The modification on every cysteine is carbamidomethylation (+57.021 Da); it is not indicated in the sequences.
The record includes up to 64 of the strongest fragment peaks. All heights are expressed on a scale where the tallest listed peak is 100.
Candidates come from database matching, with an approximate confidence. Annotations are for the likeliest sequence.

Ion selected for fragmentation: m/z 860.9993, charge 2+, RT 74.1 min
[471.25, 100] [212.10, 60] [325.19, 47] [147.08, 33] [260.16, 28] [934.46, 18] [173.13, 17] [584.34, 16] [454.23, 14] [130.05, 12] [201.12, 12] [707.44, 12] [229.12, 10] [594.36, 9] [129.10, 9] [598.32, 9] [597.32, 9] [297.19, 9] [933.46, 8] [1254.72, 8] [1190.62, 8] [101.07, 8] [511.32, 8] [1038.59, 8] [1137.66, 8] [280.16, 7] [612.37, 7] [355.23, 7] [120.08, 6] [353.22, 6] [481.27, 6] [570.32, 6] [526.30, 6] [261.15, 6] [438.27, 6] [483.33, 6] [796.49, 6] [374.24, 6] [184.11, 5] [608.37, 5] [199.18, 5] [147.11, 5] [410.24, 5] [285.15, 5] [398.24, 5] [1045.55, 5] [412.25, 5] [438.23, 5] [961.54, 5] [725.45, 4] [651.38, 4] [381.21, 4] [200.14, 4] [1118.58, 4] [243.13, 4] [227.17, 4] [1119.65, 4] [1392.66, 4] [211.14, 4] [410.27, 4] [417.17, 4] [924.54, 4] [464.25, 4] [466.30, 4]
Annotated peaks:
  471.25 y4+
  212.10 internal PN
  325.19 internal LPN
  147.08 y1+
  260.16 y2+
  173.13 internal VT-CO
  584.34 y5+
  454.23 y4-NH3+
  130.05 y1-NH3+
  201.12 internal VT
  707.44 b7-H2O+
  594.36 b6-H2O+
  101.07 immonium Q
  511.32 b5+
  1038.59 b11+
  1137.66 b12+
  612.37 b6+
  355.23 b3+
  438.27 internal LPNI
  483.33 a5+
  796.49 b8+
  184.11 internal PN-CO
  199.18 a2+
  285.15 internal QGV
  398.24 internal LQGV
  412.25 b4+
  725.45 b7+
  243.13 y2-NH3+
  227.17 b2+
  1119.65 b12-H2O+
  211.14 internal LP
  924.54 b9+
Top hit: LLQGVTIAQGGVLPNIQ
ID confidence: firm, 99%
Modified residues: none
Precursor mass error: -2.5 ppm
Explained intensity: 70%
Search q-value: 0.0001
Protein match: Histone H2A (LOC116296238, A0A6P8I577)
Measured neutral mass: 1719.984 Da
Peptide ends: one end was not made by the enzyme

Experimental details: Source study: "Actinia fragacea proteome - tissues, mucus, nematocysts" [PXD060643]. Sample: Actinia fragacea. Sample details: extract: SDT buffer protein extract, trypsin digest. Digestion protease: trypsin. The peptide ions were fragmented by HCD; the mass spectrometer was Q Exactive HF.